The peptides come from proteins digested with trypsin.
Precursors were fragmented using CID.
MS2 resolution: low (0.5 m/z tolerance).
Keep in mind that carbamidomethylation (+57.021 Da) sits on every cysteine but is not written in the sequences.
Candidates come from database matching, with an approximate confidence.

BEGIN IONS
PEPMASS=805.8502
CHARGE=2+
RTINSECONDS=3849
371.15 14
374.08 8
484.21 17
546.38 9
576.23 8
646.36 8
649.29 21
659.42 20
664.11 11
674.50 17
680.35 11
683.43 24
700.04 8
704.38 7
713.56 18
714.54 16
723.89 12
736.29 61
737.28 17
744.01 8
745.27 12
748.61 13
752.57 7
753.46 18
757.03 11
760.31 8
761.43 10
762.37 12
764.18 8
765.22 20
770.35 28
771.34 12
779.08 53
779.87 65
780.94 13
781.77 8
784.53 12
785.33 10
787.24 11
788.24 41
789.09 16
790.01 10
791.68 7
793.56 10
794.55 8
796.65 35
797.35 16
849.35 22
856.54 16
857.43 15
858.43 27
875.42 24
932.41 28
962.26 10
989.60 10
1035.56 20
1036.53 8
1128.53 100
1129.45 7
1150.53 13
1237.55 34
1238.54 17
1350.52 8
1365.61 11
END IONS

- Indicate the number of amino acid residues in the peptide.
  13 residues.

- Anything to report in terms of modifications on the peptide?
  No, there is none to report.

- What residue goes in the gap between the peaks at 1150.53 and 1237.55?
  Taking the difference yields 87.02, in agreement with serine (S), residue mass 87.03.

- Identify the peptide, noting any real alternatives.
  NMQSDWLSCLDNK
Certainty: confident, 99%

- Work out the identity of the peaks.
  736.29  y6
796.65  prec-H2O(2+)
1237.55  y10
858.43  b7-NH3
875.42  b7
683.43  y11(2+)
849.35  y7
649.29  y5
1035.56  y8
1238.54  y10 isotope
737.28  y6 isotope
1150.53  y9
762.37  b6
745.27  b6-NH3
1365.61  y11
962.26  b8
1350.52  b11
374.08  b3
1036.53  y8 isotope
576.23  b5